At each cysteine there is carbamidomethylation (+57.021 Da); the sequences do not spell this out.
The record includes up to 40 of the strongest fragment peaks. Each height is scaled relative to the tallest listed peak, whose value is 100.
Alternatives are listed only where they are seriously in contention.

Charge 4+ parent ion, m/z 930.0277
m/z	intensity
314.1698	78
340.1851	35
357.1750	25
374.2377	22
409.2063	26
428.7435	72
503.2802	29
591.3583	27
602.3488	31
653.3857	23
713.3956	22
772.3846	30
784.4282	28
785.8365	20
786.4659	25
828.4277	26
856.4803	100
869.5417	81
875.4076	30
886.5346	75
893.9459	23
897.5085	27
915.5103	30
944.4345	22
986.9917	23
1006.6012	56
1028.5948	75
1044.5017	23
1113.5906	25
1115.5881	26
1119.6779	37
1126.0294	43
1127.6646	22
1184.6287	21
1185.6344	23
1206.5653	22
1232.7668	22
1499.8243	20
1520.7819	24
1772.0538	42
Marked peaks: 869.5417 y_8 | 1006.6012 y_9 +H | 1119.6779 y_10 +I | 1232.7668 y_11 +L | 1772.0538 y_16 | 886.5346 y_16^2+ | 591.3583 y_16^3+ | 314.1698 b_3 +IAE | 340.1851 int(EIP) | 357.1750 int(NIE) | 653.3857 int(PEISLL)
Call: IAELEMGLLHLQQNIEIPEISLLIHPIITNIAK
Reliability: about even, 60%
Measured neutral mass: 3716.082 Da

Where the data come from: The sample comes from Sparus aurata. Recorded for this sample: material: skin mucus; treatment: hypoxia. Protein digestion was performed with trypsin. Mass spectrometer: Q Exactive.